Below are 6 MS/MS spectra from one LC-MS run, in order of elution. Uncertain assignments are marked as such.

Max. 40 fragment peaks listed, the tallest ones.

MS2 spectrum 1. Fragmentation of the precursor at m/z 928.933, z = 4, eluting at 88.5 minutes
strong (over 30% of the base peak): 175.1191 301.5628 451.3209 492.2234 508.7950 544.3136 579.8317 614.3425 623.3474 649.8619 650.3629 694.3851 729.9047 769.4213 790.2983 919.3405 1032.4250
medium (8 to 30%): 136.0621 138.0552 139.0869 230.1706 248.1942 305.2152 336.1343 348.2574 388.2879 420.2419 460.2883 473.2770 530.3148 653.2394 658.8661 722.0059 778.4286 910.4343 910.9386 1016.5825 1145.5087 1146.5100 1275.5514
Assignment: [+304.2071]-RPAASSAAAASAAASS[+79.9663]PAGGGGEAQELLEHC[+58.0055]GVC[+58.0055]R picked at isotope +2 [more likely than not]; alternatively [+304.2071]-RPAASSAAAASAAAS[+79.9663]SPAGGGGEAQELLEHC[+58.0055]GVC[+58.0055]R picked at isotope +2 [less likely]
These differ only in where the modification sits.
Peaks accounted for, assuming the first: y1 175.1191 | y2 336.1343 | y4 492.2234 | y5 653.2394 | y6 790.2983 | y7 919.3405 | y8 1032.4250 | y9 1145.5087 | b7++ 473.2770 | b8 1016.5825 | b8++ 508.7950 | b9++ 544.3136 | b10++ 579.8317 | b11++ 623.3474 | b12++ 658.8661 | b13++ 694.3851 | b14++ 729.9047 | b11-H2O++ 614.3425 | b12-H2O++ 649.8619 | intact tag 305.2152 | b12-H2O++ isotope 650.3629 | y9 isotope 1146.5100

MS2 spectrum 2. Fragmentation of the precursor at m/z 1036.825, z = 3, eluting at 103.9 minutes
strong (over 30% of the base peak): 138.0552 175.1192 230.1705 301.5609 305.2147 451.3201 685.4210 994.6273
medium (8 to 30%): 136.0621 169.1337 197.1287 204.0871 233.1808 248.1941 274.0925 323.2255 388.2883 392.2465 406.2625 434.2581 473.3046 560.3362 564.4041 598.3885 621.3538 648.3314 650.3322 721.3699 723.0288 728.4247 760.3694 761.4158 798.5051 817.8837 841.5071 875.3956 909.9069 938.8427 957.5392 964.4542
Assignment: (tmtpro)-ESEAQDS(ph)VSRGSDDS(ph)VPVISFK(tmtpro) picked at isotope +1 [about even]; alternatively (tmtpro)-ESEAQDSVSRGS(ph)DDS(ph)VPVISFK(tmtpro) picked at isotope +1 [less likely]; alternatively (tmtpro)-ESEAQDSVS(ph)RGSDDS(ph)VPVISFK(tmtpro) picked at isotope +1 [less likely]
These differ only in where the modification sits.
Peaks accounted for, assuming the first: y1 451.3201 | y2 598.3885 | y3 685.4210 | y4 798.5051 | y6 994.6273 | b1 434.2581 | b3 650.3322 | b4 721.3699 | b6 964.4542 | b12-H3PO4++ 760.3694 | b13-H3PO4++ 817.8837 | b14-H3PO4++ 875.3956 | a1 406.2625 | intact tag 305.2147

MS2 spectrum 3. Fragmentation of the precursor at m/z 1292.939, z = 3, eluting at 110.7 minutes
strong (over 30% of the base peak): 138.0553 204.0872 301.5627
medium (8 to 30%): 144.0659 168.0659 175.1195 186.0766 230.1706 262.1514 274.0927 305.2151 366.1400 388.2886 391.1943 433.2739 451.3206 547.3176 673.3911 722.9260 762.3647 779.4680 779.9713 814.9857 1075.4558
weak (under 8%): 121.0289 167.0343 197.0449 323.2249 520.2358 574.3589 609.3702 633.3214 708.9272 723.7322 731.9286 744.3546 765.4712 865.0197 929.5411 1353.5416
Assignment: (tmtpro)-QNPAK(tmtpro)S(ph)EVIAVEESGPVYDS(ph)EDELEESR picked at isotope +2 [almost certain]
Calculated monoisotopic mass: 3873.7732 Da
Peaks accounted for: y1 175.1195 | y2 262.1514 | y3 391.1943 | y4 520.2358 | y5 633.3214 | y6 762.3647 | b1 433.2739 | b2 547.3176 | b5++ 574.3589 | y6-H2O 744.3546 | y9-H3PO4 1075.4558 | y11-H3PO4 1353.5416 | b7-H3PO4++ 673.3911 | b8-H3PO4++ 722.9260 | b9-H3PO4++ 779.4680 | b10-H3PO4++ 814.9857 | intact tag 305.2151 | b9-H3PO4++ isotope 779.9713

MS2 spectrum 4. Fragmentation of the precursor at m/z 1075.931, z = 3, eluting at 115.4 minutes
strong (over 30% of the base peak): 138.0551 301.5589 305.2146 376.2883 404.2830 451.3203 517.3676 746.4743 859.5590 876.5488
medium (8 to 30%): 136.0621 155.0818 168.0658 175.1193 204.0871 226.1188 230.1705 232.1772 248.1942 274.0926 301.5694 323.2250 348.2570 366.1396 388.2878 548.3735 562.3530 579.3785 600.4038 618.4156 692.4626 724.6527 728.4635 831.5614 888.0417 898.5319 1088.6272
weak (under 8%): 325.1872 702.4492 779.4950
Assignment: (tmtpro)-VITQIPGATS(ph)PGK(tmtpro)VET(ph)PSLQK(tmtpro) picked at isotope +2 [about even]; alternatively (tmtpro)-VITQIPGAT(ph)SPGK(tmtpro)VET(ph)PSLQK(tmtpro) picked at isotope +2 [less likely]; alternatively (tmtpro)-VITQIPGAT(ph)S(ph)PGK(tmtpro)VETPSLQK(tmtpro) picked at isotope +2 [less likely]
These differ only in where the modification sits.
Peaks accounted for, assuming the first: y1 451.3203 | y2 579.3785 | y3 692.4626 | y4 779.4950 | y5 876.5488 | b1 404.2830 | b2 517.3676 | b3 618.4156 | b4 746.4743 | b5 859.5590 | y2-NH3 562.3530 | y7-H3PO4 1088.6272 | b3-H2O 600.4038 | b4-H2O 728.4635 | a1 376.2883 | a5 831.5614 | int. PG 155.0818 | int. PGA 226.1188 | intact tag 305.2146

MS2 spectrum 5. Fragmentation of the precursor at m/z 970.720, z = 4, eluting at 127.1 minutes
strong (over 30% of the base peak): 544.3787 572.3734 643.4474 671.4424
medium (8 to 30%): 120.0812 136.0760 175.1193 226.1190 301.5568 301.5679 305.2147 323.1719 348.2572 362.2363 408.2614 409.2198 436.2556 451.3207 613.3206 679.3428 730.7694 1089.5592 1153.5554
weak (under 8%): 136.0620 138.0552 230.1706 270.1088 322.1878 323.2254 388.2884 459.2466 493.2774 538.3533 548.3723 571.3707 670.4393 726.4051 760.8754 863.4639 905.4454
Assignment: (tmtpro)-GPLVPPQIGADGLYSS(ph)LPNGLGGT(ph)PEHLAM(ox)HFR picked at isotope +1 [less likely]; alternatively (tmtpro)-GPLVPPQIGADGLYS(ph)SLPNGLGGT(ph)PEHLAM(ox)HFR picked at isotope +1 [less likely]; alternatively (tmtpro)-GPLVPPQIGADGLY(ph)SSLPNGLGGT(ph)PEHLAM(ox)HFR picked at isotope +1 [less likely]; alternatively (tmtpro)-GPLVPPQIGADGLY(ph)S(ph)SLPN(deam)GLGGTPEHLAM(ox)HFR [less likely]
Peaks accounted for, assuming the first: y1 175.1193 | y2 322.1878 | y3 459.2466 | y9 1153.5554 | b1 362.2363 | b3 572.3734 | b4 671.4424 | y5-CH4SO 613.3206 | y6-CH4SO 726.4051 | y7-CH4SO 863.4639 | y9-CH4SO 1089.5592 | y14-H3PO4++ 760.8754 | a3 544.3787 | a4 643.4474 | int. PQ 226.1190 | int. PPQ 323.1719 | int. PPQI 436.2556 | int. PPQIG 493.2774 | Imm-F 120.0812 | Imm-Y 136.0760 | intact tag 305.2147

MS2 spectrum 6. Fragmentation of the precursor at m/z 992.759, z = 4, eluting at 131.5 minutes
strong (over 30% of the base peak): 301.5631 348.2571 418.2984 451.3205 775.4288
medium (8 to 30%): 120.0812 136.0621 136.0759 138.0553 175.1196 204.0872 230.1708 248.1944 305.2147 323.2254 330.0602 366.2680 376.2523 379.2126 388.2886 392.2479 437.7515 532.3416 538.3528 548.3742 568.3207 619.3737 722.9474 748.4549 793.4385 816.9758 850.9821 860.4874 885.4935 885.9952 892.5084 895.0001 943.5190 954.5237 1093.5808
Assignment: (tmtpro)-LNSSSVSNLAAVGDLLHS(ph)S(ph)Q(deam)ASLTAALGLRPAPAGR picked at isotope +1 [less likely]; alternatively (tmtpro)-LNSSSVSNLAAVGDLLHS(ph)S(ph)QASLTAALGLRPAPAGR picked at isotope +2 [less likely]; alternatively (tmtpro)-LNSSSVSNLAAVGDLLHS(ph)SQAS(ph)LTAALGLRPAPAGR picked at isotope +2 [less likely]; alternatively (tmtpro)-LNSSSVSNLAAVGDLLHSS(ph)QAS(ph)LTAALGLRPAPAGR picked at isotope +2 [less likely]
Peaks accounted for, assuming the first: y1 175.1196 | y6 568.3207 | b1 418.2984 | b2 532.3416 | b3 619.3737 | b5 793.4385 | b6 892.5084 | b8 1093.5808 | y18-H3PO4++ 860.4874 | b5-H2O 775.4288 | intact tag 305.2147

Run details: This sample is of Mus musculus origin. Conditions of this sample: material: brain. The sample was digested using trypsin. These are HCD spectra acquired on Q Exactive HF.